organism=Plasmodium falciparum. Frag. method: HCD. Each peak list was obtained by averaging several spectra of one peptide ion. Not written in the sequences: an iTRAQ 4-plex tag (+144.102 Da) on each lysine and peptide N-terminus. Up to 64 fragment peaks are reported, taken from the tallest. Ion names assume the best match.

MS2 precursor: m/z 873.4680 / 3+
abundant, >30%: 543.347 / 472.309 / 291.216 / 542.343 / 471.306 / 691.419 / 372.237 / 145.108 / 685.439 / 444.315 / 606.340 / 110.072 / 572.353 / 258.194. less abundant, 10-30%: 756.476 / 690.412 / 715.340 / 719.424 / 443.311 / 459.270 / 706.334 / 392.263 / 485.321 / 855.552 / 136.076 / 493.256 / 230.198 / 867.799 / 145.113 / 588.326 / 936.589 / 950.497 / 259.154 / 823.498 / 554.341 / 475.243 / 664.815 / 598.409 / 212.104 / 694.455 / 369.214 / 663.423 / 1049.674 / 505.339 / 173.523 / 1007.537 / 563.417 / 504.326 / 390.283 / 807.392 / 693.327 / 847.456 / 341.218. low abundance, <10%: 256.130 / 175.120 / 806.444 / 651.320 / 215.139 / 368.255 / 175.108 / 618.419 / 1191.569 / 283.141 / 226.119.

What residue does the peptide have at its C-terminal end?
Lysine, symbol K.

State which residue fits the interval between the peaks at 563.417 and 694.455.
Here the gap is 131.038, a match for methionine (M) with its residue mass of 131.040.

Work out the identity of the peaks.
y1 291.22 | y2 563.42 | y3 694.46 | y4 823.50 | y5 936.59 | y6 1049.67 | y14^2 950.50 | b1 259.15 | b3 493.26 | b4 606.34 | b5 719.42 | b6 806.44 | b8 1007.54 | b3-18 475.24 | b4-18 588.33 | precursor-17^3 867.80 | cleaved tag 145.11

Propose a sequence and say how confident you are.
{"NFSLISNSMTSNELLEMKK": "99%"}

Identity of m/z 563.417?
The ion at m/z 563.417 is y2, corresponding to the last 2 residues (KK), charge 1+.

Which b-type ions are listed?
b1, b3, b4, b5, b6 and b8.

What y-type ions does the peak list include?
y1, y2, y3, y4, y5, y6 and y14.